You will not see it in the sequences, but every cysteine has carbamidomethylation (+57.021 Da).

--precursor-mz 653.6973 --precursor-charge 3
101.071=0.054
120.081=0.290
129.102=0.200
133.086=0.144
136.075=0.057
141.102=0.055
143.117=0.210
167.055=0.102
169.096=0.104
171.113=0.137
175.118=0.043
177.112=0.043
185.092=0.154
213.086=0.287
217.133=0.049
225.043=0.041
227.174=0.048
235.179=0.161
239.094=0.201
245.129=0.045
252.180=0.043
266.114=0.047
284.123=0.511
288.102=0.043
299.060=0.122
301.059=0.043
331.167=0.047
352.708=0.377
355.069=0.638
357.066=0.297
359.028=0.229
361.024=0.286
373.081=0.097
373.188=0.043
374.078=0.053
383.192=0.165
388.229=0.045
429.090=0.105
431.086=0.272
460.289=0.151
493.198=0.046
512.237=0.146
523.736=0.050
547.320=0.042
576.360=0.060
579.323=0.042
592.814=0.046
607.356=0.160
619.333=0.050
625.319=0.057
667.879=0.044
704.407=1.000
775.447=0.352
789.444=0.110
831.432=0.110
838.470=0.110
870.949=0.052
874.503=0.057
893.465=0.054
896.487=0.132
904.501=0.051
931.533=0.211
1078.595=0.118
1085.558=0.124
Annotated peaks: Imm-Q = 101.071, Imm-F = 120.081, int PA-CO = 141.102, int AV-CO = 143.117, int PA = 169.096, int AV = 171.113, y1 = 175.118, a2 = 185.092, b2 = 213.086, int PF-CO = 217.133, int PF = 245.129, b3-H2O = 266.114, b3 = 284.123, y6++ = 352.708, b4 = 383.192, y7++ = 388.229, y4 = 460.289, b5 = 512.237, b11++ = 592.814, y5 = 607.356, b12-H2O++ = 619.333, b6 = 625.319, y12++ = 667.879, y6 = 704.407, y7 = 775.447, y15++ = 838.470, y8 = 874.503, y9 = 931.533, y10 = 1078.595, b10 = 1085.558
Best candidate: DPAVELKQFGVAPFTIAR
ID confidence: near certain, 99%
Alternatives: none
Molecular formula: C91H143N23O25
Monoisotopic mass: 1958.0625 Da
Precursor mass error: +3.8 ppm
Backbone bonds with an ion: 13 of 17
From protein: Collagen alpha-3(VI) chain (COL6A3, P12111)
Neutral mass: 1958.070 Da

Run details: Species: Homo sapiens. The sample: material: prostate tissue (FFPE radical prostatectomy); extract: whole cell protein extract, SAX fractionated; method: Super-SILAC spike-in reference, Q Exactive. These are HCD spectra.